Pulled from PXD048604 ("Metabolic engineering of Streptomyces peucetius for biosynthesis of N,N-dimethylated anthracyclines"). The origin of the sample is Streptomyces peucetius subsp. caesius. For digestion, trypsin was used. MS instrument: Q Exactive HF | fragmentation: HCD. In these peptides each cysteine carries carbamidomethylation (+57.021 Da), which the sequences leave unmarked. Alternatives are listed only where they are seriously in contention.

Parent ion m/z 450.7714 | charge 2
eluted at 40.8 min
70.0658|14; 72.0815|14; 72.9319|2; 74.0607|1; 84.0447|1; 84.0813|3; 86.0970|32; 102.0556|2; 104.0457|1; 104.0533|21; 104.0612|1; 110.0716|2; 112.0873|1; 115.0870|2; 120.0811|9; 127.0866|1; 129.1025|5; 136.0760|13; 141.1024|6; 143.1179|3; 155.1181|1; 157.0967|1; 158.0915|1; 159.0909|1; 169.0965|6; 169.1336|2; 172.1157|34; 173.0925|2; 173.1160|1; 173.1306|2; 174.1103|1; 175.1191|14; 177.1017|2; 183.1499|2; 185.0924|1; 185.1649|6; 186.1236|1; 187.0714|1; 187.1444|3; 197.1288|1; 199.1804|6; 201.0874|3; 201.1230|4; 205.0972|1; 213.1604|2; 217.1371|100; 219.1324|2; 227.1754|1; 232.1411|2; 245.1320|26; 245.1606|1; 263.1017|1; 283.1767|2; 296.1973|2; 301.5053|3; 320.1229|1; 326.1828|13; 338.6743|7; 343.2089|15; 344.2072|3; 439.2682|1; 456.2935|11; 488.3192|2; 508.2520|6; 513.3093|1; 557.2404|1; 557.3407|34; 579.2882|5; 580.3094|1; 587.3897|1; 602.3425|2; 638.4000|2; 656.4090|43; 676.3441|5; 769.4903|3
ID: MIVTLPAR
Reliability: near certain
Close rivals: none
Modified residues: none; Explained intensity: 69%; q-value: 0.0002
Annotation:
a2: 217.1371
y6: 656.4090
y5: 557.3407
immonium L/I: 86.0970
b2: 245.1320
immonium M: 104.0533
y3: 343.2089
immonium V: 72.0815
immonium P: 70.0658
y1: 175.1191
y3-NH3: 326.1828
y4: 456.2935
internal-PA: 169.0965
internal-IV-CO: 185.1649
internal-PA-CO: 141.1024
internal-VT: 201.1230
y7: 769.4903
y6-H2O: 638.4000
internal-IV: 213.1604
y4-NH3: 439.2682
y1-NH3: 158.0915
immonium T: 74.0607
immonium R-NH3: 112.0873